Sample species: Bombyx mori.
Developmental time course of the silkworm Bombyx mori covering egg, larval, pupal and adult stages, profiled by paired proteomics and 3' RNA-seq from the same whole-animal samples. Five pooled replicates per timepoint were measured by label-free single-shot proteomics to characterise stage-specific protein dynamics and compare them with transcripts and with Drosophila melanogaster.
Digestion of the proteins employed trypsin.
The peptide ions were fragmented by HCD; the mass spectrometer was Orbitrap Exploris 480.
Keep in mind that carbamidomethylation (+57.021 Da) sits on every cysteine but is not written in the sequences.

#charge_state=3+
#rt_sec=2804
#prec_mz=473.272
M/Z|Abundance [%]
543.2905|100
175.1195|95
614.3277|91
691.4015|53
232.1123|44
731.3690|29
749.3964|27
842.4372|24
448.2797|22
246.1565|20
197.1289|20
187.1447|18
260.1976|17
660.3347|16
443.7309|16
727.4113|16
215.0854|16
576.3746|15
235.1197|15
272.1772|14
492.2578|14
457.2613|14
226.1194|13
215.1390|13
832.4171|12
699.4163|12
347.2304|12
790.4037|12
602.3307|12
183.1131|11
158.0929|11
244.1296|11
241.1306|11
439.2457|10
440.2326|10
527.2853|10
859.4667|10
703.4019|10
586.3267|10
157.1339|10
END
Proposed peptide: TRLGDAIDKTSLK - 99%
Elemental formula: C60H108N18O21
Calculated mass: 1416.7936 Da
Matched intensity: 44%
Protein: Chymotrypsin inhibitor CI-8A (Q967V9)
Protein positions: 27-39
Species: Bombyx mori
Explained peaks: [(241.1306, "b2-NH3"), (244.1296, "int DK"), (260.1976, "y2"), (347.2304, "y3"), (448.2797, "y4"), (527.2853, "b10-H2O(2+)"), (543.2905, "b5"), (576.3746, "y5"), (614.3277, "b6"), (691.4015, "y6"), (699.4163, "a7"), (727.4113, "b7"), (842.4372, "b8")]